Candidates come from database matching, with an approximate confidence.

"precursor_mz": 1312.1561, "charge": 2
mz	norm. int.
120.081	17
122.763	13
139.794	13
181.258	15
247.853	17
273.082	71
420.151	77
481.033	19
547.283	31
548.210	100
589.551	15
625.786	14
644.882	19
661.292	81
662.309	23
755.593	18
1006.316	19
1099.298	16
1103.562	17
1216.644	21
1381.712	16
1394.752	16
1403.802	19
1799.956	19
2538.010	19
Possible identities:
#1 (+43.01)-NDFQLIGIQDGYLSLLQDSGEVR (0.40)
Neutral mass: 2622.298 Da
Annotation: [(547.283, "y5"), (662.309, "y6"), (1103.562, "y10"), (1216.644, "y11"), (273.082, "b2"), (420.151, "b3"), (548.210, "b4"), (661.292, "b5"), (120.081, "immonium F")]

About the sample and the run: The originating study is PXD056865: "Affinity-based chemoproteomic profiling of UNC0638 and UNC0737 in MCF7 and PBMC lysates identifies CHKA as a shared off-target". Taxonomy: Homo sapiens. Protein digestion was performed with trypsin. Spectrometer: Q Exactive. Note that fragments of known charge are reported as if singly charged.